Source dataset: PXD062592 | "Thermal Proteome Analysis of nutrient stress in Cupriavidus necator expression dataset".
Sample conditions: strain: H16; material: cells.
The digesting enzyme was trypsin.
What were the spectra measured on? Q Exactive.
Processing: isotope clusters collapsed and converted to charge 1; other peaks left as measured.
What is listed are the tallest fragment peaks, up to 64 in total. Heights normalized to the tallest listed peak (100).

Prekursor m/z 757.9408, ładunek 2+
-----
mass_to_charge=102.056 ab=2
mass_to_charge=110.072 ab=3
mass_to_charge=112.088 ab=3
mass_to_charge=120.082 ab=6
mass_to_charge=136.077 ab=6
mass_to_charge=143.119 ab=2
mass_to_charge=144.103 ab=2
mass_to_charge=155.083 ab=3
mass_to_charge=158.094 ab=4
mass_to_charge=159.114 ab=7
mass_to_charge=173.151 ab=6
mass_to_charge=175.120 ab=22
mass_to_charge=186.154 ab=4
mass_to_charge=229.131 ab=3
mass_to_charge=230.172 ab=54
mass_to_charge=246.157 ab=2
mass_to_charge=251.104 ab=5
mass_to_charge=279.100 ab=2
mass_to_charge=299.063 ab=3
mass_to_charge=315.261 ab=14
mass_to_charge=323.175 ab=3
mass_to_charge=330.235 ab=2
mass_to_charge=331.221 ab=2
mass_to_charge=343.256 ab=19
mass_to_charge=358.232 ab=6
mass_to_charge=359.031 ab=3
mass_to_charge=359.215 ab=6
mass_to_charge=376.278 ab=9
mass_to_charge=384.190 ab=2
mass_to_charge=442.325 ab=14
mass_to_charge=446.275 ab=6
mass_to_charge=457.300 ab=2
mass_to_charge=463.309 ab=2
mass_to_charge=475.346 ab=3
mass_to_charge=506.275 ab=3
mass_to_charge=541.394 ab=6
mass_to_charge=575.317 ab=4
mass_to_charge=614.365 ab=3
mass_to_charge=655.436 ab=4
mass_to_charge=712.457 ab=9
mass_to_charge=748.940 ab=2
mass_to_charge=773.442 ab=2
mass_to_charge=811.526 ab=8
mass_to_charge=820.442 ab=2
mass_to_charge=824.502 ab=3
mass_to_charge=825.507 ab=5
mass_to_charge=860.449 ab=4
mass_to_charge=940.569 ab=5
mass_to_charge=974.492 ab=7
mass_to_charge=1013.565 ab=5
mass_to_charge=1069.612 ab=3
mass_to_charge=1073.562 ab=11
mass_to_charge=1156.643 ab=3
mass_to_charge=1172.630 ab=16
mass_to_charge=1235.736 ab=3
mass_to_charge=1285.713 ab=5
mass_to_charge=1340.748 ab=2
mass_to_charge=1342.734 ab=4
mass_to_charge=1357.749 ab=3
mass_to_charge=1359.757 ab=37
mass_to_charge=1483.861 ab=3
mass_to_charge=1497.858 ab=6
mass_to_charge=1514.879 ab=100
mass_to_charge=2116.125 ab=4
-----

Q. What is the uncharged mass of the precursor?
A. Evaluating 2 × (m/z − 1.00728) gives 1513.867 Da.

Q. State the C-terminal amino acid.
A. Arginine (R).

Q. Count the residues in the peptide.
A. A total of 12 residues.

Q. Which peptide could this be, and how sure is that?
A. [TMT6plex]-IVVNGVEESLAR
Estimated probability: 99%

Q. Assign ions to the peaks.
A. immonium E = 102.056; immonium R-17 = 112.088; y1-17 = 158.094; y1 = 175.120; y2-17 = 229.131; tag ion = 230.172; y2 = 246.157; a1 = 315.261; b1 = 343.256; b2 = 442.325; y4 = 446.275; b3 = 541.394; y5 = 575.317; b4 = 655.436; b5 = 712.457; parent-18(2+) = 748.940; b6 = 811.526; y8 = 860.449; b7 = 940.569; y9 = 974.492; b8 = 1069.612; y10 = 1073.562; b9 = 1156.643; y11 = 1172.630; parent = 1514.879

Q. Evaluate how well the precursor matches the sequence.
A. Taking 757.9406 as the calculated m/z, the error equals +0.2 ppm.

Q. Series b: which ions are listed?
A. b1, b2, b3, b4, b5, b6, b7, b8 and b9.